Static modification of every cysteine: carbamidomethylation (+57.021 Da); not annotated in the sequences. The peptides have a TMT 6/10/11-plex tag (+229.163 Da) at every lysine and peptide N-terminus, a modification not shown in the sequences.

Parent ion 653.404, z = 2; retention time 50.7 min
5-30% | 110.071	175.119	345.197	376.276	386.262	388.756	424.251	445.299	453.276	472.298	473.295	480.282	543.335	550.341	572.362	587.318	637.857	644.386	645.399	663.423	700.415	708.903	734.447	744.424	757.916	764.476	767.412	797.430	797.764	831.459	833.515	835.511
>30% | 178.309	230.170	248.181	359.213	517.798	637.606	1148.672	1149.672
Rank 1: SGVVQMVK
Conf.: 0.99
Modifications: only the fixed ones; Molecular formula: C52[13C]8H106N12[15N]2O15S; Calculated monoisotopic mass: 1304.7892 Da; Share of listed intensity explained: 27%
Ions assigned: y1 +K (376.276) | y4 +QMV (734.447) | y5 +V (833.515) | b3 +SGV (473.295) | b4 +V (572.362) | b5 +Q (700.415) | b6 +M (831.459) | y4-17(2+) (359.213) | a3 (445.299) | cleaved tag (230.170)

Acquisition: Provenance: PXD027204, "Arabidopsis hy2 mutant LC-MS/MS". Species of origin: Arabidopsis thaliana. Sample conditions: strain: Col-4; material: seedlings; genotype: wild type; medium: half-strength Murashige and Skoog, 1% sucrose, agar; fraction: 5. Enzymatic digestion was performed using trypsin. These are HCD spectra acquired on Orbitrap Fusion Lumos.